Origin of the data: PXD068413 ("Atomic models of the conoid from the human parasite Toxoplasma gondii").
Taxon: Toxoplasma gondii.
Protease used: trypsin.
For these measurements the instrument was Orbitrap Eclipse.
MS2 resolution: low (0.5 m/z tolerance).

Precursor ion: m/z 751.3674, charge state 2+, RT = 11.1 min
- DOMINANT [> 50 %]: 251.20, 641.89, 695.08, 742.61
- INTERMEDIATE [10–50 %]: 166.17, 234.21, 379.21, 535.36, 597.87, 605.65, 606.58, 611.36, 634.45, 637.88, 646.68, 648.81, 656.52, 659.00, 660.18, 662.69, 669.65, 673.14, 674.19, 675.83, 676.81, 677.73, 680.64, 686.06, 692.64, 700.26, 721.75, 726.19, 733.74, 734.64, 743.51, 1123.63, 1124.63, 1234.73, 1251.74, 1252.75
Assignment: LHQTSNNTASATEK
Estimated confidence: 90%
Theoretical neutral mass: 1500.7168 Da; Mass error: +2.3 ppm; Intensity explained: 41%; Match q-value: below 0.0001; Species: Toxoplasma gondii; Neutral mass: 1500.720 Da
Annotation: b2-NH3 at 234.21, b2 at 251.20, b3 at 379.21, y5 at 535.36, y6 at 606.58, y13-H2O++ at 686.06, y13++ at 695.08, prec-H2O++ at 742.61, y11 at 1123.63, y11 M+1 at 1124.63, y12-NH3 at 1234.73, y12 at 1251.74, y12 M+1 at 1252.75